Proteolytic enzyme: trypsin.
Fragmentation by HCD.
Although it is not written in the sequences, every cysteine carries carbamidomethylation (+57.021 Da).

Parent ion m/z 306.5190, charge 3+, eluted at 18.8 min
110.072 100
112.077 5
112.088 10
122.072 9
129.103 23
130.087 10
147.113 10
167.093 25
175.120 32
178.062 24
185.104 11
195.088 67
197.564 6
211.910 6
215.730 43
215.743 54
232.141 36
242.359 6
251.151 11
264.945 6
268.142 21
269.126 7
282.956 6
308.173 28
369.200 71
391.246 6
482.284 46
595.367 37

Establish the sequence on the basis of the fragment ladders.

The uncharged mass of the precursor at m/z 306.5190 (3+) is 916.535 Da.

y series, read from the C-terminus, starting from water plus a proton (19.018):
y1 175.120: +156.102 = R
y2 232.141: +57.021 = G
y3 369.200: +137.059 = H
y4 482.284: +113.084 = L/I
y5 595.367: +113.083 = L/I
Step from the final y ion to the whole peptide (MH+): 322.18 = an unread stretch

Together the steps give [322.18]LLHGR, with each open stretch written as its mass. L stands for leucine or isoleucine, which have the same mass.

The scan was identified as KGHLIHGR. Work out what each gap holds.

322.18 Da is KGH, whose residues add up to 322.175.
Its calculated mass is 916.536 Da, and the precursor gives 916.535.

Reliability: 0.99
Explained peaks:
110.072  Imm-H
369.200  y(3)
195.088  int GH
482.284  y(4)
595.367  y(5)
232.141  y(2)
175.120  y(1)
308.173  int GHL
167.093  int GH-CO
185.104  y(3)++
251.151  int HL
112.088  Imm-R-NH3